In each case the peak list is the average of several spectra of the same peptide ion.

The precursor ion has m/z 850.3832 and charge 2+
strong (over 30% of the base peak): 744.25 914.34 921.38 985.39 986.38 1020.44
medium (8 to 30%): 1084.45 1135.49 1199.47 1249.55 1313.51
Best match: DGTLNDVAGIYSGM(ox)DR
Conf.: 90%
Alternatives: none close
Elemental formula: C69H110N20O28S
Theoretical neutral mass: 1698.7519 Da
Share of listed intensity explained: 68%
Interpreted peaks: 744.25 is y6, 914.34 is y8, 985.39 is y9, 1084.45 is y10, 1199.47 is y11, 1313.51 is y12, 986.38 is y9 iso1

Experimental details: Sampled organism(s): Zea mays. Fragmentation was done with HCD. Fragment m/z values are accurate only to about 0.5.